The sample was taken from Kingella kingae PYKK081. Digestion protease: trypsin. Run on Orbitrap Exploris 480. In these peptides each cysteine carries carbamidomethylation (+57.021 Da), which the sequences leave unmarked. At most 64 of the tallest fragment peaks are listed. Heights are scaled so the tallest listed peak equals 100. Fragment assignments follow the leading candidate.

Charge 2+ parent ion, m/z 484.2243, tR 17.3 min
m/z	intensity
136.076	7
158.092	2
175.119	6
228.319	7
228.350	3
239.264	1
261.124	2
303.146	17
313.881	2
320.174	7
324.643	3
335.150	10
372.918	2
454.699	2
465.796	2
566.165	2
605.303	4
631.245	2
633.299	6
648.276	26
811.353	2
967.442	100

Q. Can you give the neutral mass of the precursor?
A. Mass (neutral) 966.434 Da, computed as (m/z − 1.00728) × 2.

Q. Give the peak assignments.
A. imm(Y) (136.076), y1-NH3 (158.092), y1 (175.119), b2-NH3 (303.146), b2 (320.174), y5++ (324.643), y2 (335.150), a5 (605.303), y5-NH3 (631.245), b5 (633.299), y5 (648.276), precursor (967.442)

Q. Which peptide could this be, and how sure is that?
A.
#1 YRPSECR (prob. 95%)

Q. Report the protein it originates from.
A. PilA1 (pilA1, D4P8A2), residues 143 to 149.

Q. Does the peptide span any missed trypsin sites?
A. None were missed.

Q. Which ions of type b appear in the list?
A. b2 and b5.